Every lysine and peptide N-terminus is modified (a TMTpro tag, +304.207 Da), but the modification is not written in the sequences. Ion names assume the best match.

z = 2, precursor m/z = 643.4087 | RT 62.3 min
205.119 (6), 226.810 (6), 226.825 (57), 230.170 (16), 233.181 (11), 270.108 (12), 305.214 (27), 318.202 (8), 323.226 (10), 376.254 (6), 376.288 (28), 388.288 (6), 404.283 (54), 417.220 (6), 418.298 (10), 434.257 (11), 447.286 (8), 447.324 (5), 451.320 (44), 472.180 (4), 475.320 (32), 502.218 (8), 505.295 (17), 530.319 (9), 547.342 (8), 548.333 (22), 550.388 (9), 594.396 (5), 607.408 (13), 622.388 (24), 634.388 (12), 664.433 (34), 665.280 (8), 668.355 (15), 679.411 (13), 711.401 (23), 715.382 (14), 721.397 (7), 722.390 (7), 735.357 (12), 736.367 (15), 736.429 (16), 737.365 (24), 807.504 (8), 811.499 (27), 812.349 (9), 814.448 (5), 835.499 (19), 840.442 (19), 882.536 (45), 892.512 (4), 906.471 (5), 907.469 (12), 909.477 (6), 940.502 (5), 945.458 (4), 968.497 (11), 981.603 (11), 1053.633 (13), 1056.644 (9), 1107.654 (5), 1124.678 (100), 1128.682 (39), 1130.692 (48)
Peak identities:
cleaved tag	305.214
a1	376.288
b1	404.283
a2	447.324
y1	451.320
b2	475.320
y2	550.388
a3	594.396
y3	607.408
b3	622.388
y4	664.433
b4	679.411
b5	736.429
a6	807.504
y5	811.499
b6	835.499
y6	882.536
Candidate: VAFGGVK
Assignment confidence: secure, 99%
Mods: only the fixed ones
Monoisotopic mass: 1284.8051 Da
Bond coverage: 6 of 6
Order taken from the database: none

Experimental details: Cleaved with trypsin. Tandem mass spectra were obtained on Orbitrap Fusion Lumos.